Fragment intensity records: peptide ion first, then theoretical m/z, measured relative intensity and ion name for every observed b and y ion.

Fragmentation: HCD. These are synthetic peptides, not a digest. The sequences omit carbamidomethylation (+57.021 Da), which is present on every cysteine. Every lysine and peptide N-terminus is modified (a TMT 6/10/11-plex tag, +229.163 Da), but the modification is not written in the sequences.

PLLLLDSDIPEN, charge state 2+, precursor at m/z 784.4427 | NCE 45
1096.645;16 "b8"
981.618;3 "b7"
894.586;14 "b6"
779.559;10 "b5"
666.475;57 "b4"
553.391;100 "b3"
440.307;86 "b2"
359.156;38 "y3"
327.223;4 "b1"
262.103;10 "y2"
133.061;10 "y1"

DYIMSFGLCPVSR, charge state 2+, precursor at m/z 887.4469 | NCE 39
1599.775;2 "b12"
1429.697;31 "y12"
1316.622;7 "b9"
1266.633;19 "y11"
1156.591;11 "b8"
1153.549;37 "y10"
1043.507;44 "b7"
1022.509;26 "y9"
986.485;9 "b6"
935.477;15 "y8"
839.417;28 "b5"
788.408;20 "y7"
752.385;33 "b4"
731.387;5 "y6"
621.345;57 "b3"
618.303;11 "y5"
508.260;79 "b2"
458.272;29 "y4"
361.219;3 "y3"
345.197;100 "b1"
262.151;10 "y2"
175.119;39 "y1"

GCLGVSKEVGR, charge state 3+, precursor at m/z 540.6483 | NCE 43
1173.715;2 "y9"
1060.631;8 "y8"
904.541;12 "y6"
817.509;2 "y5"
803.428;16 "b6"
716.396;29 "b5"
667.377;1 "y10(2+)"
645.368;9 "b8(2+)"
617.328;90 "b4"
587.361;3 "y9(2+)"
580.847;7 "b7(2+)"
560.306;32 "b3"
530.819;4 "y8(2+)"
502.309;2 "y7(2+)"
460.251;14 "y4"
452.774;2 "y6(2+)"
447.222;100 "b2"
331.209;43 "y3"
287.192;31 "b1"
232.140;20 "y2"
175.119;71 "y1"

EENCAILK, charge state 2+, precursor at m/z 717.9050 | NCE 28
1076.597;25 "y7"
1059.534;39 "b7"
947.555;24 "y6"
946.450;53 "b6"
833.512;19 "y5"
833.366;31 "b5"
762.329;28 "b4"
673.481;23 "y4"
602.444;29 "y3"
489.360;66 "y2"
488.255;47 "b2"
376.276;100 "y1"
359.213;44 "b1"

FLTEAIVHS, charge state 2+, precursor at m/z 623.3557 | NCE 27
1003.603;75 "b7"
904.534;50 "b6"
791.450;28 "b5"
720.413;9 "b4"
570.834;85 "b8(2+)"
526.298;5 "y5"
490.323;4 "b2"
377.239;3 "b1"
342.177;19 "y3"
243.109;100 "y2"

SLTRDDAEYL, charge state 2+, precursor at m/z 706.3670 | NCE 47
1095.532;4 "y9"
982.448;4 "y8"
917.489;14 "b6"
802.462;3 "b5"
559.288;12 "b8(2+)"
531.334;57 "b3"
494.767;8 "b7(2+)"
459.248;100 "b6(2+)"
430.286;89 "b2"
401.735;42 "b5(2+)"
317.202;78 "b1"
295.165;19 "y2"
132.102;16 "y1"

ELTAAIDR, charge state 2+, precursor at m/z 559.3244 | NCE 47
759.436;8 "y7"
715.419;20 "b5"
646.352;5 "y6"
644.382;39 "b4"
573.345;31 "b3"
545.304;4 "y5"
474.267;5 "y4"
472.297;18 "b2"
403.230;3 "y3"
359.213;37 "b1"
290.146;8 "y2"
175.119;100 "y1"

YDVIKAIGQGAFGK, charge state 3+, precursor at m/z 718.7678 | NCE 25
1077.625;9 "y9"
1006.588;8 "y8"
893.504;54 "y7"
890.014;7 "b13(2+)"
881.535;14 "y13(2+)"
861.503;28 "b12(2+)"
836.483;7 "y6"
824.022;49 "y12(2+)"
787.969;52 "b11(2+)"
774.487;12 "y11(2+)"
752.450;25 "b10(2+)"
723.940;42 "b9(2+)"
708.424;30 "y5"
659.910;22 "b8(2+)"
651.403;12 "y4"
631.400;100 "b7(2+)"
580.366;31 "y3"
574.858;27 "b6(2+)"
539.339;27 "b5(2+)"
508.260;34 "b2"
433.297;21 "y2"
393.234;10 "b1"
376.276;11 "y1"

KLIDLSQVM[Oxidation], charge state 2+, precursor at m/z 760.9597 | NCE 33
1355.866;1 "b8"
1256.798;7 "b7"
1128.739;7 "b6"
1041.707;5 "b5"
928.623;10 "b4"
813.596;4 "b3"
700.512;4 "b2"
678.437;68 "b8(2+)"
628.903;100 "b7(2+)"
587.428;4 "b1"
564.873;19 "b6(2+)"
521.357;11 "b5(2+)"
480.212;2 "y4"
464.815;38 "b4(2+)"
393.180;2 "y3"
265.122;21 "y2"
166.053;17 "y1"

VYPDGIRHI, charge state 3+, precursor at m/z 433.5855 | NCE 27
807.447;7 "y7"
761.403;9 "b5"
710.394;50 "y6"
704.382;29 "b4"
595.367;32 "y5"
584.327;54 "b8(2+)"
538.346;6 "y4"
515.798;30 "b7(2+)"
492.302;100 "b2"
485.759;3 "y8(2+)"
425.262;13 "y3"
404.227;25 "y7(2+)"
329.239;39 "b1"
298.187;53 "y5(2+)"
269.677;2 "y4(2+)"
269.161;4 "y2"
132.102;13 "y1"

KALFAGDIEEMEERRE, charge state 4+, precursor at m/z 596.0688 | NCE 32
961.503;3 "b13(2+)"
897.920;4 "y15(2+)"
896.981;5 "b12(2+)"
862.401;4 "y14(2+)"
805.859;8 "y13(2+)"
766.940;20 "b10(2+)"
732.325;9 "y12(2+)"
702.419;27 "b9(2+)"
696.807;5 "y11(2+)"
693.371;3 "b14(3+)"
637.897;21 "b8(2+)"
610.782;44 "y9(2+)"
581.355;100 "b7(2+)"
523.842;6 "b6(2+)"
495.331;6 "b5(2+)"
489.719;19 "y7(2+)"
459.812;13 "b4(2+)"
425.198;25 "y6(2+)"
386.278;22 "b3(2+)"
329.736;12 "b2(2+)"
304.162;3 "y2"
295.156;17 "y4(2+)"
294.218;9 "b1(2+)"
230.635;30 "y3(2+)"
148.060;5 "y1"

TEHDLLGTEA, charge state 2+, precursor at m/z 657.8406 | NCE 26
1096.584;15 "b8"
995.536;25 "b7"
938.514;60 "b6"
825.430;60 "b5"
712.346;45 "b4"
613.317;45 "b9(2+)"
597.319;10 "b3"
548.795;30 "b8(2+)"
498.272;45 "b7(2+)"
490.251;10 "y5"
469.761;55 "b6(2+)"
460.260;10 "b2"
413.219;100 "b5(2+)"
219.098;10 "y2"

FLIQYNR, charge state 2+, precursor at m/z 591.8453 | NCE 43
894.529;4 "b5"
806.452;18 "y6"
731.465;33 "b4"
693.368;14 "y5"
603.407;60 "b3"
580.284;11 "y4"
490.323;100 "b2"
452.225;10 "y3"
377.239;58 "b1"
289.162;9 "y2"
175.119;48 "y1"

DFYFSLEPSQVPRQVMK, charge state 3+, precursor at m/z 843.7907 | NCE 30
1131.556;33 "b7"
1093.088;22 "y16(2+)"
1019.553;11 "y15(2+)"
938.022;22 "y14(2+)"
889.429;11 "b5"
864.487;22 "y13(2+)"
802.397;11 "b4"
699.908;100 "y10(2+)"
655.329;22 "b3"
492.266;22 "b2"
376.276;33 "y1"
345.197;44 "b1"